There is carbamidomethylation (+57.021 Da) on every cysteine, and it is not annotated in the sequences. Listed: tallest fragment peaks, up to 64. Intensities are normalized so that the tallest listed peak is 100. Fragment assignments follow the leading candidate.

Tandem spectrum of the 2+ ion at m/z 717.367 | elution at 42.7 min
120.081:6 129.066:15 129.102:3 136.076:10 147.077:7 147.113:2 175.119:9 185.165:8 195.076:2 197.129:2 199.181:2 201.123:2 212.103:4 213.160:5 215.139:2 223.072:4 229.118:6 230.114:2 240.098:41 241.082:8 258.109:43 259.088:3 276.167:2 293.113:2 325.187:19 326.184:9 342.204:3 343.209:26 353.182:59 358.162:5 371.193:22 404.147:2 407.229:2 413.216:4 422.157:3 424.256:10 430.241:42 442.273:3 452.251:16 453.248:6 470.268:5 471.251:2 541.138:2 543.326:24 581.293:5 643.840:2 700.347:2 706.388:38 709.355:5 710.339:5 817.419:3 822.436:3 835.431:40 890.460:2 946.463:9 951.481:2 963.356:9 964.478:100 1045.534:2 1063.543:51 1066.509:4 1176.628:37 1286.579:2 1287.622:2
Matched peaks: 136.076: imm(Y); 175.119: y1; 185.165: int(LV-CO); 201.123: int(LS); 213.160: int(LV); 229.118: int(VE); 230.114: a2; 240.098: b2-H2O; 241.082: b2-NH3; 258.109: b2; 293.113: int(EY); 326.184: y3-NH3; 342.204: int(LVE); 343.209: y3; 353.182: b3-H2O; 358.162: int(VEE); 371.193: b3; 404.147: int(EEY-H2O); 413.216: y4-NH3; 422.157: int(EEY); 430.241: y4; 452.251: b4-H2O; 543.326: y5; 581.293: b5-H2O; 643.840: y11-H2O++; 706.388: y6; 710.339: b6-H2O; 817.419: y7-H2O; 835.431: y7; 946.463: y8-H2O; 964.478: y8; 1045.534: y9-H2O; 1063.543: y9; 1176.628: y10
Call: EQLVEEYLSPAR, confident
Monoisotopic mass: 1432.7198 Da
Matched intensity: 83%
Backbone bonds with an ion: 9 of 11
Protein match: Leucine-rich repeat-containing protein 56 (LRRC56, Q8IYG6)
Residues: 47-58
Taxon: Homo sapiens

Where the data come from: Source organism: Homo sapiens. How were the ions fragmented? By HCD.